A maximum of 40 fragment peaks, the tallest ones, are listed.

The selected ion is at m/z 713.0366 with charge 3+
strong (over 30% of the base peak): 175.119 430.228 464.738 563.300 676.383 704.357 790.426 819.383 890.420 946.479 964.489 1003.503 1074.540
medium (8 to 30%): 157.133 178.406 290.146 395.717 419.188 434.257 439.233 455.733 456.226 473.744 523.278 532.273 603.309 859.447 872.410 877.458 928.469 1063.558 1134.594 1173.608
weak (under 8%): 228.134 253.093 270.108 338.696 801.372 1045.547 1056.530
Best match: (tmtpro)-EELNSSVAIADTALEDR (almost certain)
Formula: C83[13C]7H150N22[15N]2O35 | Monoisotopic mass: 2136.0871 Da | Error: +0.4 ppm | Matched intensity: 78% | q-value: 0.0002 | Organism: Homo sapiens | Stretches of unproven order: none
Explained peaks: y1 (175.119), y2 (290.146), y3 (419.188), y4 (532.273), y5 (603.309), y6 (704.357), y7 (819.383), y8 (890.420), y9 (1003.503), y10 (1074.540), y11 (1173.608), b1 (434.257), b2 (563.300), b3 (676.383), b4 (790.426), b5 (877.458), b6 (964.489), b7 (1063.558), b8 (1134.594), y7-H2O (801.372), y8-H2O (872.410), y10-H2O (1056.530), b5-H2O (859.447), b6-H2O (946.479), b7-H2O (1045.547), internal LN (228.134)

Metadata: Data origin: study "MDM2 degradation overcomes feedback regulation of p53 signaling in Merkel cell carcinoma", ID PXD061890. The specimen is from Homo sapiens. Proteolysis was carried out with trypsin. Instrument: Orbitrap Fusion Lumos; fragmentation: HCD.